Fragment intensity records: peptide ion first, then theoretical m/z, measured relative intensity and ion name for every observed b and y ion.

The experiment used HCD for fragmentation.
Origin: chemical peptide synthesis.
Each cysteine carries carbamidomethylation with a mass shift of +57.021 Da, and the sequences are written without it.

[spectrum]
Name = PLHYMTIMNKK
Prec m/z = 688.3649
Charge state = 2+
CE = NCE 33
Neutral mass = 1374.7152
147.113 <19> (y1+)
211.144 <5> (b2+)
275.208 <12> (y2+)
348.203 <36> (b3+)
389.251 <13> (y3+)
511.266 <13> (b4+)
514.767 <3> (y8++)
520.291 <12> (y4+)
583.296 <100> (y9++)
615.312 <3> (b10++)
633.375 <6> (y5+)
639.839 <17> (y10++)
642.307 <10> (b5+)
734.423 <14> (y6+)
743.354 <9> (b6+)
856.439 <6> (b7+)
865.463 <40> (y7+)
987.479 <8> (b8+)
1028.527 <60> (y8+)
1101.522 <7> (b9+)
1165.586 <17> (y9+)
1229.617 <2> (b10+)
1278.670 <3> (y10+)

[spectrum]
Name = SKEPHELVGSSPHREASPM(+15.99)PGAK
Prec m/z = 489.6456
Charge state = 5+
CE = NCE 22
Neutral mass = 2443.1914
147.113 <2> (y1+)
186.616 <8> (y4++)
216.134 <13> (b2+)
290.148 <14> (b5++)
308.660 <24> (y6++)
345.177 <30> (b3+)
354.669 <18> (b6++)
372.224 <68> (y4+)
411.211 <7> (b7++)
431.884 <11> (y12+++)
460.745 <4> (b8++)
508.912 <12> (y15+++)
519.260 <100> (y5+)
530.266 <4> (y10++)
532.772 <5> (b10++)
541.935 <8> (y16+++)
576.288 <6> (b11++)
579.289 <4> (b5+)
579.630 <10> (y17+++)
581.292 <6> (b16+++)
610.303 <29> (b17+++)
616.312 <9> (y6+)
622.644 <6> (y18+++)
647.322 <10> (y12++)
691.665 <9> (b19+++)
762.865 <11> (y15++)
812.399 <4> (y16++)

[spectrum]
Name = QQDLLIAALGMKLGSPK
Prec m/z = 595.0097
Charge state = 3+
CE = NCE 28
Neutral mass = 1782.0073
147.113 <2> (y1+)
244.166 <11> (y2+)
257.124 <7> (b2+)
315.203 <1> (y6++)
331.198 <3> (y3+)
372.151 <1> (b3+)
380.723 <1> (y7++)
388.219 <4> (y4+)
409.234 <9> (y8++)
465.776 <11> (y9++)
485.235 <2> (b4+)
501.294 <26> (y10++)
501.303 <26> (y5+)
536.813 <61> (y11++)
593.355 <100> (y12++)
598.320 <3> (b5+)
629.398 <6> (y6+)
649.897 <76> (y13++)
706.439 <15> (y14++)
711.404 <2> (b6+)
760.439 <7> (y7+)
763.952 <37> (y15++)
770.432 <1> (b15++)
782.441 <2> (b7+)
817.460 <40> (y8+)
818.958 <2> (b16++)
827.982 <4> (y16++)
853.478 <2> (b8+)
930.544 <13> (y9+)
1001.581 <10> (y10+)
1072.618 <12> (y11+)
1185.702 <2> (y12+)

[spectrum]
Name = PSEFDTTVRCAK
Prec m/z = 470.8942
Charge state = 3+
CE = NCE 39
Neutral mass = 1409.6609
147.113 <100> (y1+)
185.092 <45> (b2+)
218.150 <14> (y2+)
314.135 <9> (b3+)
367.703 <12> (y6++)
378.181 <22> (y3+)
418.226 <41> (y7++)
475.740 <36> (y8++)
517.251 <21> (b9++)
534.282 <36> (y4+)
549.274 <48> (y9++)
576.230 <9> (b5+)
633.350 <42> (y5+)
657.311 <18> (y11++)
734.398 <55> (y6+)
835.445 <77> (y7+)
950.472 <90> (y8+)
1097.541 <43> (y9+)

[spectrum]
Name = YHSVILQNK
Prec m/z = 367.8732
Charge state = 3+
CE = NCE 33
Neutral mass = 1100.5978
131.081 <1> (y2++)
147.113 <30> (y1+)
261.156 <60> (y2+)
301.130 <100> (b2+)
388.162 <56> (b3+)
389.214 <14> (y3+)
487.230 <20> (b4+)
502.298 <45> (y4+)
600.314 <11> (b5+)
615.382 <3> (y5+)

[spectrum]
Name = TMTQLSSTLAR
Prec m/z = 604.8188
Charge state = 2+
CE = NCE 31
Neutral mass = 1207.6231
175.119 <49> (y1+)
233.095 <36> (b2+)
246.156 <7> (y2+)
334.143 <12> (b3+)
460.288 <7> (y4+)
547.320 <26> (y5+)
575.286 <5> (b5+)
634.352 <100> (y6+)
747.436 <98> (y7+)
875.495 <31> (y8+)
976.542 <65> (y9+)

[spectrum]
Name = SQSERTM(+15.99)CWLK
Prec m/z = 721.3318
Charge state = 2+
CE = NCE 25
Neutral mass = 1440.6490
147.113 <6> (y1+)
216.098 <3> (b2+)
260.197 <4> (y2+)
446.276 <1> (y3+)
498.697 <1> (b8++)
505.749 <1> (y7++)
588.274 <1> (b5+)
591.737 <4> (b9++)
606.307 <1> (y4+)
613.786 <1> (y9++)
648.279 <2> (b10++)
689.321 <100> (b6+)
836.357 <1> (b7+)
996.387 <2> (b8+)
1010.491 <1> (y7+)
1182.467 <4> (b9+)
1226.566 <1> (y9+)
1295.551 <6> (b10+)

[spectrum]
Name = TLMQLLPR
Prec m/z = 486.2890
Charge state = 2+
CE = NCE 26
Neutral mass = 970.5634
175.119 <2> (y1+)
215.139 <45> (b2+)
272.172 <22> (y2+)
313.703 <3> (y5++)
346.180 <4> (b3+)
379.223 <23> (y6++)
385.256 <21> (y3+)
435.765 <2> (y7++)
474.238 <4> (b4+)
498.340 <41> (y4+)
587.322 <4> (b5+)
626.398 <49> (y5+)
700.406 <1> (b6+)
757.439 <100> (y6+)
870.523 <2> (y7+)

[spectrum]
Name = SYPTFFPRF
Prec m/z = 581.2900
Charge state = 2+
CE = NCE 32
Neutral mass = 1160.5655
166.086 <2> (y1+)
251.103 <10> (b2+)
283.658 <1> (y4++)
322.187 <1> (y2+)
348.155 <1> (b3+)
357.192 <1> (y5++)
407.716 <1> (y6++)
419.240 <25> (y3+)
456.242 <71> (y7++)
537.774 <1> (y8++)
566.309 <40> (y4+)
713.377 <96> (y5+)
814.425 <86> (y6+)
911.477 <100> (y7+)

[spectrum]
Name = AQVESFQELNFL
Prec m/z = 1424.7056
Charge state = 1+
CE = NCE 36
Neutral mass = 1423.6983
200.103 <100> (b2+)
279.170 <5> (y2+)
299.171 <33> (b3+)
428.214 <16> (b4+)
515.246 <13> (b5+)
662.314 <6> (b6+)

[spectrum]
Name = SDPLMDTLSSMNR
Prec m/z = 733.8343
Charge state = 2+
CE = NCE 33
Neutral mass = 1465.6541
175.119 <16> (y1+)
203.066 <6> (b2+)
289.162 <7> (y2+)
300.119 <32> (b3+)
413.203 <20> (b4+)
420.202 <6> (y3+)
507.234 <17> (y4+)
544.244 <10> (b5+)
584.278 <1> (y10++)
594.266 <51> (y5+)
632.805 <36> (y11++)
690.318 <2> (y12++)
707.350 <28> (y6+)
760.318 <1> (b7+)
808.398 <50> (y7+)
923.425 <86> (y8+)
1054.466 <100> (y9+)
1167.550 <26> (y10+)
1264.602 <9> (y11+)

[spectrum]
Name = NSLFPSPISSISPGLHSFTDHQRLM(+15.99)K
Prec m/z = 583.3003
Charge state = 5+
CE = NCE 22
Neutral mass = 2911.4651
147.113 <2> (y1+)
202.082 <8> (b2+)
315.164 <18> (y7+++)
315.166 <18> (b3+)
414.729 <9> (y6++)
462.235 <21> (b4+)
472.243 <2> (y7++)
529.268 <2> (y13+++)
559.287 <5> (b5+)
561.619 <18> (y14+++)
590.630 <51> (y15+++)
628.325 <30> (y16+++)
639.817 <3> (y10++)
646.320 <18> (b6+)
657.335 <30> (y17+++)
686.346 <100> (y18+++)
708.346 <5> (y11++)
724.041 <6> (y19+++)
743.372 <10> (b7+)
756.392 <15> (y20+++)
785.402 <3> (y21+++)
817.753 <3> (y22+++)
841.925 <18> (y14++)
856.456 <2> (b8+)
885.441 <14> (y15++)

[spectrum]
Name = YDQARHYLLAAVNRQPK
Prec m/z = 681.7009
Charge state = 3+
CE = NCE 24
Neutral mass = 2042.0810
147.113 <7> (y1+)
244.166 <34> (y2+)
279.098 <4> (b2+)
371.222 <6> (y6++)
386.180 <7> (b6++)
406.741 <9> (y7++)
442.259 <11> (y8++)
467.712 <48> (b7++)
498.801 <9> (y9++)
524.254 <100> (b8++)
528.325 <6> (y4+)
555.343 <5> (y10++)
580.796 <92> (b9++)
616.315 <88> (b10++)
636.875 <7> (y11++)
642.368 <30> (y5+)
651.833 <66> (b11++)
701.367 <15> (b12++)
741.437 <30> (y6+)
758.389 <5> (b13++)
771.353 <10> (b6+)
812.474 <41> (y7+)
818.973 <4> (y14++)
836.439 <9> (b14++)
883.003 <5> (y15++)
883.511 <51> (y8+)
900.469 <59> (b15++)
934.417 <5> (b7+)
940.516 <5> (y16++)
996.595 <23> (y9+)
1047.501 <8> (b8+)
1109.679 <7> (y10+)